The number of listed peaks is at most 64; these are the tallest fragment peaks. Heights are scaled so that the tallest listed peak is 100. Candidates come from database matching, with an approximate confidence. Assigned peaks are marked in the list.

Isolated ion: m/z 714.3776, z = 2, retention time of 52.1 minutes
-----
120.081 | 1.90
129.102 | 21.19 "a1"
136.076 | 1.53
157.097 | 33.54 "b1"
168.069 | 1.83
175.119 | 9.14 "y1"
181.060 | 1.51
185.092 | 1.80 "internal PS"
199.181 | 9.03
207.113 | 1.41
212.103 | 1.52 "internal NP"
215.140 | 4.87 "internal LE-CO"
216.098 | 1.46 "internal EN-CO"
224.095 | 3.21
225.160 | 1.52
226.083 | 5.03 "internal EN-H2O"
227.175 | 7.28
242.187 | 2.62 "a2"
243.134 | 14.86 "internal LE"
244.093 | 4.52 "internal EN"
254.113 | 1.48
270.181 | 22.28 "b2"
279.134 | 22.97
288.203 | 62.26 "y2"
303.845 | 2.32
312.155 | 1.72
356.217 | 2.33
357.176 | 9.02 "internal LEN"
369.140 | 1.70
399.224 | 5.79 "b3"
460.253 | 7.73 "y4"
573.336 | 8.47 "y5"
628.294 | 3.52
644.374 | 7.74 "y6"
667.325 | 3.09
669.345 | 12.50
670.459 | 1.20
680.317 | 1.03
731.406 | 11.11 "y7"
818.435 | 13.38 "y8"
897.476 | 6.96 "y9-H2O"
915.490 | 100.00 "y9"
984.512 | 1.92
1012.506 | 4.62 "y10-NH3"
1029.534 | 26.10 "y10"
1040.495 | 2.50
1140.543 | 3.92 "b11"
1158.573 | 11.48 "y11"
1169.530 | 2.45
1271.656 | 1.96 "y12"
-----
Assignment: [Carbamyl]-LLENPSSALGDIR
Conf.: probable
Competing matches: none close
PTMs: carbamylation on the N-terminus
Molecular formula: C60H102N18O22
Calculated monoisotopic mass: 1426.7416 Da
Precursor error: -0.7 ppm
Share of listed intensity explained: 82%
Cleavages seen: 11 of 12

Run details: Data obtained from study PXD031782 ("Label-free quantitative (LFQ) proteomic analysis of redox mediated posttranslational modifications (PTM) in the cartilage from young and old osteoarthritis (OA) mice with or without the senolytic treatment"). The analysed material came from Mus musculus. Conditions of this sample: strain: C57BL/6; material: knee joint cartilage; health: osteoarthritis (anterior cruciate ligament transection). The digestion used trypsin. MS instrument: Q Exactive HF.